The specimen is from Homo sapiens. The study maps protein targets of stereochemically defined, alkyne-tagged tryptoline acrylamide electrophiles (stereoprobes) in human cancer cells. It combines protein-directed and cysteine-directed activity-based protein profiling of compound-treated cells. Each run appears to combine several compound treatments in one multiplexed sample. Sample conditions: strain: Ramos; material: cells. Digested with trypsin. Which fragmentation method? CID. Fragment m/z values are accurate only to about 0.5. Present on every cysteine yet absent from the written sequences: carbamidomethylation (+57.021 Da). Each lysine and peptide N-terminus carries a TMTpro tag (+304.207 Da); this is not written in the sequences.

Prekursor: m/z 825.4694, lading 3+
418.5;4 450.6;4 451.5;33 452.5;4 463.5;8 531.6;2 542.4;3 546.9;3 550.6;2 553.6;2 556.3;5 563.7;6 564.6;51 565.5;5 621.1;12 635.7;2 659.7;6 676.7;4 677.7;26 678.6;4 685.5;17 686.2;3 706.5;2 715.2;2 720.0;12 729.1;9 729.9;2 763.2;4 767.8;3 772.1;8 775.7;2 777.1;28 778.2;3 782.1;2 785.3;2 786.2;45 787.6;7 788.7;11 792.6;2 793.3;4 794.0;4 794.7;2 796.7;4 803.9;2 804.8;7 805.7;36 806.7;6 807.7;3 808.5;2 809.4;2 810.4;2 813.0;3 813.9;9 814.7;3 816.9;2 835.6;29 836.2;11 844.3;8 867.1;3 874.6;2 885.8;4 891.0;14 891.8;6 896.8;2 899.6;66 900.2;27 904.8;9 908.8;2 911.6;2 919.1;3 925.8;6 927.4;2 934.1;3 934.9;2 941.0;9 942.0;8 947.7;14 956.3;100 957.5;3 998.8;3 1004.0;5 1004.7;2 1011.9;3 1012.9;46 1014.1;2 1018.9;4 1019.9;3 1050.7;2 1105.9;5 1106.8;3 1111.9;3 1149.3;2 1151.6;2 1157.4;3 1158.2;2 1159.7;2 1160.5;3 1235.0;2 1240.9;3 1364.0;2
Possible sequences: {"LLQHEWEESNVQILK": "99%"}
Formula: C100[13C]14H182N24[15N]4O32
Calculated mass: 2473.3826 Da
Mass error: +1.5 ppm
Matched intensity: 68%
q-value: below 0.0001
Neutral mass: 2473.386 Da
Order taken from the database: Q3-H4
Interpreted peaks: 418.5 b1, 451.5 y1, 452.5 y1 iso1, 531.6 b2, 553.6 y7^2, 564.6 y2, 565.5 y2 iso1, 621.1 b7^2, 677.7 y3, 678.6 y3 iso1, 685.5 b8^2, 720.0 b9-H2O^2, 729.1 b9^2, 775.7 y10^2, 777.1 b10-H2O^2, 786.2 b10^2, 788.7 y4-NH3, 796.7 b4, 805.7 y4, 806.7 y4 iso1, 835.6 b11^2, 899.6 b12^2, 904.8 y5, 925.8 b5, 956.3 b13^2, 1012.9 b14^2, 1018.9 y6, 1019.9 y6 iso1, 1105.9 y7, 1106.8 y7 iso1, 1111.9 b6, 1240.9 b7, 1364.0 y9